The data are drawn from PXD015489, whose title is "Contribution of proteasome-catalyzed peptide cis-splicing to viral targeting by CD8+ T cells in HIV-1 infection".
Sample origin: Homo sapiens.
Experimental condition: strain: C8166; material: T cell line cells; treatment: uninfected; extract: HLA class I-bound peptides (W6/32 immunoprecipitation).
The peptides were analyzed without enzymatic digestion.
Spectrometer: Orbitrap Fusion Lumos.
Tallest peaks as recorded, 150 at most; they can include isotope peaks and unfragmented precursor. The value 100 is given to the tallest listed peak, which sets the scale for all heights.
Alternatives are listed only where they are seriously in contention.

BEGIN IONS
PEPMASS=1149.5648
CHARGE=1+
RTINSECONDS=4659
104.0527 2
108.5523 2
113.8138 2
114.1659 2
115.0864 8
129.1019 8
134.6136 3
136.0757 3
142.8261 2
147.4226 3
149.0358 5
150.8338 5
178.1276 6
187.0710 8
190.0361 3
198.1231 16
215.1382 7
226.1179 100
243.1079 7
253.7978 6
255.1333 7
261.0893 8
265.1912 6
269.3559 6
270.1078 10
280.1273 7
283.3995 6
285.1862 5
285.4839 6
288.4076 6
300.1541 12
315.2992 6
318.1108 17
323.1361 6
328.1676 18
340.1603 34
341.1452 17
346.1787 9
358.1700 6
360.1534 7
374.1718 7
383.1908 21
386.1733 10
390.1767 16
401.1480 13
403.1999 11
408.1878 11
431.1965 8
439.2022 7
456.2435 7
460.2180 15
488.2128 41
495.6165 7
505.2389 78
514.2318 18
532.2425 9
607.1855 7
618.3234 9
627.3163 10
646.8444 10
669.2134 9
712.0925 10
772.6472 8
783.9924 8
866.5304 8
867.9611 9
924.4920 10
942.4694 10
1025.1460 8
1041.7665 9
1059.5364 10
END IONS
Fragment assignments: 280.1273 = y2 +NF, 408.1878 = y3 +Q, 505.2389 = y4 +P, 618.3234 = y5 +L, 187.0710 = b2 +GE, 318.1108 = b3 +M, 431.1965 = b4 +L, 532.2425 = b5 +T, 390.1767 = y3-H2O, 514.2318 = b5-H2O, 627.3163 = b6-H2O, 403.1999 = a4, 328.1676 = MLT-H2O internal, 340.1603 = PQN internal, 346.1787 = MLT internal, 374.1718 = EML internal, 104.0527 = imm. M
Best candidate: GEMLTLPQNF, near certain
Modifications: none | Molecular formula: C51H80N12O16S | Monoisotopic mass: 1148.5536 Da | Mass error: +3.4 ppm | Share of listed intensity explained: 34% | Bonds covered: 7 of 9 | Protein: Trafficking protein particle complex subunit 13 (TRAPPC13, A5PLN9) | Position in protein: 62-71 | Measured neutral mass: 1148.558 Da | Order not fixed by the main ion series: G1-E2, N9-F10